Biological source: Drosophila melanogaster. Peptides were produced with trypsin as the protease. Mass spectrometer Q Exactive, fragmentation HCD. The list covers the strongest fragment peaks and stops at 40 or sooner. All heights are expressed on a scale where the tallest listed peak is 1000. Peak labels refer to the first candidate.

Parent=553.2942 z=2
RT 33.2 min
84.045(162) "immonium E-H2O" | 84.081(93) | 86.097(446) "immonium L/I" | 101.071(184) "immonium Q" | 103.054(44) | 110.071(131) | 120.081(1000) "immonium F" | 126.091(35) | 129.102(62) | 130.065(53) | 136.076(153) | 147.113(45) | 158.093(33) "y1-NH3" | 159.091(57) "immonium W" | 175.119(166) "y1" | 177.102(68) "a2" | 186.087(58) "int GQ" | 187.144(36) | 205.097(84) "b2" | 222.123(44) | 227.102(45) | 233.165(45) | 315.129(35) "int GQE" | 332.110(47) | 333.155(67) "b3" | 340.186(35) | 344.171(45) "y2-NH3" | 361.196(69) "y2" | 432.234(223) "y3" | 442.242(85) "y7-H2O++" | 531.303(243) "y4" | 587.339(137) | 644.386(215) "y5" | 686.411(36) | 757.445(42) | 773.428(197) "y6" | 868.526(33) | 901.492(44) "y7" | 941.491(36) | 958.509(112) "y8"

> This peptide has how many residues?
It contains 9 residues.

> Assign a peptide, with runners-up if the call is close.
FGQELVAWR
Conf.: confident, 99%

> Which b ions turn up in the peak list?
b2 and b3.

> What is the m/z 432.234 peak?
The ion at m/z 432.234 is y3, corresponding to the last 3 residues (AWR), charge 1+.

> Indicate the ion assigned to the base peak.
The ion at m/z 120.081 is immonium F, corresponding to the immonium ion of phenylalanine.

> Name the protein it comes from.
Tiggrin (Tig, Q9VMD9), residues 1937 to 1945.